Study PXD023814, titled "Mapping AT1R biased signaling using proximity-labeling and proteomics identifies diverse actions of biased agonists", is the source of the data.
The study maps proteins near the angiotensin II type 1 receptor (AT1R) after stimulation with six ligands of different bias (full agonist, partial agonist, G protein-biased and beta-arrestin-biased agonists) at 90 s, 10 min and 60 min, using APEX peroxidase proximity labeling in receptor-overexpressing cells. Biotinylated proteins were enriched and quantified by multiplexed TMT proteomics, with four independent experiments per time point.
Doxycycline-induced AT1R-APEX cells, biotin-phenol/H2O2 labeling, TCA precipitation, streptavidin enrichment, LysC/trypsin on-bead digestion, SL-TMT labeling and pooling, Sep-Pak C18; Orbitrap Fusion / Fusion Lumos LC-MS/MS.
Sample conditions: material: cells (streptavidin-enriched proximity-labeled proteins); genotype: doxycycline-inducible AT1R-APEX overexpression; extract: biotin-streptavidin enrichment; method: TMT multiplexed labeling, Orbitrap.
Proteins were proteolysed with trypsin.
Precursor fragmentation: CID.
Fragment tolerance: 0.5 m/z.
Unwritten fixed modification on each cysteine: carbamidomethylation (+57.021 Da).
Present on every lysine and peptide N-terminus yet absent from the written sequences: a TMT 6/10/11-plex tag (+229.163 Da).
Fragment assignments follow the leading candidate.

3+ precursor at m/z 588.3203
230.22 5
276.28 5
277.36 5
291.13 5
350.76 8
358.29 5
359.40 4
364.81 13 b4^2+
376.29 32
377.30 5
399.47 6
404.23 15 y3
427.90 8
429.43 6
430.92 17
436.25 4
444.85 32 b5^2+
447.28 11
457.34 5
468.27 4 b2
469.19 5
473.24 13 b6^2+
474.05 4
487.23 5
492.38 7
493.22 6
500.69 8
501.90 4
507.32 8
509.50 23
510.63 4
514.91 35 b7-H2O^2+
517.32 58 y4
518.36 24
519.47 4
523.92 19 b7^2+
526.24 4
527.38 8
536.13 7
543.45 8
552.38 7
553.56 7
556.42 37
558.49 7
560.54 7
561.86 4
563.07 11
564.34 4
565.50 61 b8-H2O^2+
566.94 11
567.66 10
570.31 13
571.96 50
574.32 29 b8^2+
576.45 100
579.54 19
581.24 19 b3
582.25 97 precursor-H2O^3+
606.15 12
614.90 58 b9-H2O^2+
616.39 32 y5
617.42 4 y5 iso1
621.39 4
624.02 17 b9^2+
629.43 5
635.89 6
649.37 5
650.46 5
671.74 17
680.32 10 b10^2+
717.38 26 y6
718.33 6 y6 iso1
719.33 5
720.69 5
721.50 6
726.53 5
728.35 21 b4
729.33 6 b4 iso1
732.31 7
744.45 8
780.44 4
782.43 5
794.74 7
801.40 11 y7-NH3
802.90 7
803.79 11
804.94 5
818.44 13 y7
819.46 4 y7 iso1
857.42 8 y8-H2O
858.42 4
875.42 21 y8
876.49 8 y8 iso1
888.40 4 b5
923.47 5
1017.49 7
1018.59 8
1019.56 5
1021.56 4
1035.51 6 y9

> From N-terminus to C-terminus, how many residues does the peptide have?
13 amino acid residues.

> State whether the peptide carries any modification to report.
No modifications to list.

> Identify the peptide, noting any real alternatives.
1. HTLFCGTTVIQTR - 99%